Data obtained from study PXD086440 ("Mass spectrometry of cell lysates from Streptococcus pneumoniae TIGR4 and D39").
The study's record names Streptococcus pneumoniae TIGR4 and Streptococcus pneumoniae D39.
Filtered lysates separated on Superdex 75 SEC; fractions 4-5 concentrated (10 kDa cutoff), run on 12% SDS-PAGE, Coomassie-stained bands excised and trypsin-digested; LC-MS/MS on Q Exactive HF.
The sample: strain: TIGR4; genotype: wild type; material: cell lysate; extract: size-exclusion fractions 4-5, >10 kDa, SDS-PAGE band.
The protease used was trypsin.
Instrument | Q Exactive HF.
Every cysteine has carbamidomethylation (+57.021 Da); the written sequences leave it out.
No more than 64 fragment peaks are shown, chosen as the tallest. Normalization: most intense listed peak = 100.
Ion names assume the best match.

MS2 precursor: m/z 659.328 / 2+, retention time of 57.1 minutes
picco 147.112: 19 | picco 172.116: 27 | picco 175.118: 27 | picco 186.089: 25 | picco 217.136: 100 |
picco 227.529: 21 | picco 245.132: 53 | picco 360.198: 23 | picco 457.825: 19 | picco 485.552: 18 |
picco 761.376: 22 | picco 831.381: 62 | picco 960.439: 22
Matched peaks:
175.12 y1 +R
360.20 y3 +AN
960.44 y9
245.13 b2 +MI
217.14 a2
Rank 1: MIIEAVGEDANR [good, 90%]
Molecular formula: C54H92N16O20S | Monoisotopic mass: 1316.6395 Da | Explained intensity: 51% | Bonds covered: 4 of 11 | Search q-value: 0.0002 | From protein: GTP cyclohydrolase 1 (folE, Q04MF9) | Protein's organism: Streptococcus pneumoniae | Observed mass: 1316.641 Da